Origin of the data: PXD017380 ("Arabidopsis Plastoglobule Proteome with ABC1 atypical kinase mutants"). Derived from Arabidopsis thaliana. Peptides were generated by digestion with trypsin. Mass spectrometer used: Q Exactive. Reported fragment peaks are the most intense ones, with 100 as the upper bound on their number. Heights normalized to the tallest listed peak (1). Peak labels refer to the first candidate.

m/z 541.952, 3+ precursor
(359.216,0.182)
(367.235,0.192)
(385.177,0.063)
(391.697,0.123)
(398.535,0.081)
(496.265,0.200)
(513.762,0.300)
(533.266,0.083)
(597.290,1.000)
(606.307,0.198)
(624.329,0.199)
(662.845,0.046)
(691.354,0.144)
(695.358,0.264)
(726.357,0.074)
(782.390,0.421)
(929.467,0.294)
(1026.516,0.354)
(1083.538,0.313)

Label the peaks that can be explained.
  496.265 y(4)
  624.329 y(5)
  695.358 y(6)
  782.390 y(7)
  391.697 y(7)++
  1026.516 y(9)
  513.762 y(9)++
  1083.538 y(10)
  606.307 y(11)++
  662.845 y(12)++
  691.354 y(13)++
  929.467 b(9)
  533.266 y(10)-H2O++
  597.290 y(11)-H2O++

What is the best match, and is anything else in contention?
ELGIQGPFSAQHSPR
Assignment confidence: high

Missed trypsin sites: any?
No, none.

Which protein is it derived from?
Uncharacterized protein At5g48960; K19E20.8 (K19E20.8, Q8W4J4), residues 149 to 163; number of other genes with the same peptide: 5.